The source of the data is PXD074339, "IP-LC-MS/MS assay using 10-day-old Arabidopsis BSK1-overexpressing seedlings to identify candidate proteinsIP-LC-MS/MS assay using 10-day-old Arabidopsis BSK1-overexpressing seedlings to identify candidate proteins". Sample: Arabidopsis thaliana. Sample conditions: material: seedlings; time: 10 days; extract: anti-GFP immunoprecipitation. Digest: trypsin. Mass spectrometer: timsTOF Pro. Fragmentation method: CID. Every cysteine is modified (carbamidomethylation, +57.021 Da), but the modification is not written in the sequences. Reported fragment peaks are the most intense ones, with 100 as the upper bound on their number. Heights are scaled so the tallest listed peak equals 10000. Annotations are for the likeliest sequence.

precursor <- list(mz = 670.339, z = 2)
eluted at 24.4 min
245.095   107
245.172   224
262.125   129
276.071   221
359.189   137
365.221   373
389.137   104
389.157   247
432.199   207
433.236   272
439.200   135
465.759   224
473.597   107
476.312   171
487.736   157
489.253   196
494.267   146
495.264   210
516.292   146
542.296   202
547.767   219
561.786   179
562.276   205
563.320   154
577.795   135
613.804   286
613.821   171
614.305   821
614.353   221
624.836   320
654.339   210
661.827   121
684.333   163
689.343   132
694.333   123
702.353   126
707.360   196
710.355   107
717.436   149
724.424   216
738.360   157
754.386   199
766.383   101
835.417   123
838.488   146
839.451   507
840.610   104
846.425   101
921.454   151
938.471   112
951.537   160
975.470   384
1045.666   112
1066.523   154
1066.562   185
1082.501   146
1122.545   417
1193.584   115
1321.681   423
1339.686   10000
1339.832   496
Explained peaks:
1339.69	precursor
1122.55	b9
975.47	b8
365.22	y3
613.80	y10^2
389.16	b3
1066.56	y9
951.54	y8
494.27	y4
661.83	precursor-17^2
1193.58	b10
846.43	b7
Possible identities: {"ICDISRTEFAK": "probable, 90%"}
Modified residues: only the fixed ones; Elemental formula: C57H94N16O19S; Monoisotopic mass: 1338.6602 Da; Intensity explained: 56%; Cleavages seen: 7 of 10; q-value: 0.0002; Measured neutral mass: 1338.663 Da; Residues whose order the peaks leave open: I4-T7